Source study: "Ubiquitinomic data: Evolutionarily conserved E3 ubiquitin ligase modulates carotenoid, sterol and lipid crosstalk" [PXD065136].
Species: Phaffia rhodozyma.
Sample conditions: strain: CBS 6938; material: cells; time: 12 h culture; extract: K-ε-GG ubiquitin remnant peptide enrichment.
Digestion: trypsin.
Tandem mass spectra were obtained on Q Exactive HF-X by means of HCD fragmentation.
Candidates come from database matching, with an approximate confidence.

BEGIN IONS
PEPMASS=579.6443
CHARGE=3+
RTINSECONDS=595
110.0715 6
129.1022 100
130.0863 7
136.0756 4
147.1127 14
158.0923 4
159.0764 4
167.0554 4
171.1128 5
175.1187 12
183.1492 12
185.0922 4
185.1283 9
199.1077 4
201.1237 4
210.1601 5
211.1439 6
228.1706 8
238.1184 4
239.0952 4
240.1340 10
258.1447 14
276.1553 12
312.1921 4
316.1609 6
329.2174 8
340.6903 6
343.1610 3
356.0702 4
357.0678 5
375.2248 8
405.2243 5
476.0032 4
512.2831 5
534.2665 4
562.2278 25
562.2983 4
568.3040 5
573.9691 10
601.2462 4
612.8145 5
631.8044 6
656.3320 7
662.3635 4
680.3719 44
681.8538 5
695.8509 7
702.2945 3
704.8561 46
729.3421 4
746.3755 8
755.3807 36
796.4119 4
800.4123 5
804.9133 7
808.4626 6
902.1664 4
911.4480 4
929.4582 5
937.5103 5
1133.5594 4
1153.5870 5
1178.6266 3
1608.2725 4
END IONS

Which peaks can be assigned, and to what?
147.1127: y1, 276.1553: y2, 375.2248: y3, 512.2831: y4, 680.3719: y6, 340.6903: y6^2+, 808.4626: y7, 937.5103: y8, 1153.5870: y10, 612.8145: y11^2+, 656.3320: y12^2+, 704.8561: y13^2+, 755.3807: y14^2+, 804.9133: y15^2+, 228.1706: b2, 329.2174: b3, 800.4123: b8, 929.4582: b9, 681.8538: b13^2+, 129.1022: y1-H2O, 130.0863: y1-NH3, 258.1447: y2-H2O, 662.3635: y6-H2O, 695.8509: y13-H2O^2+, 746.3755: y14-H2O^2+, 210.1601: b2-H2O, 211.1439: b2-NH3, 312.1921: b3-NH3, 911.4480: b9-H2O, 573.9691: prec-NH3^3+, 159.0764: internal SA, 171.1128: internal TP-CO, 185.0922: internal PS, 199.1077: internal TP, 201.1237: internal VT, 343.1610: internal PSAS, 405.2243: internal PAHV, 534.2665: internal PAHVE, 601.2462: internal PSASEE, 110.0715: immonium H

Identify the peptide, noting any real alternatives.
KVTPSASEEKPAHVEK
Confidence in the match: 99%
Alternative assignments: none

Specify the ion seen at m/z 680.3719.
m/z 680.3719, ion y6, the last 6 residues (PAHVEK), charge 1+.

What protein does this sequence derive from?
Histone acetyltransferase SAGA, TRRAP/TRA1 component, PI-3 kinase superfamily (A0A0F7SLU9), residues 3801 to 3816.

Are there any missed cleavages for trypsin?
1, C-terminal to K1.

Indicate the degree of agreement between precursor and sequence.
Calculated m/z 579.6441 implies an error of +0.3 ppm.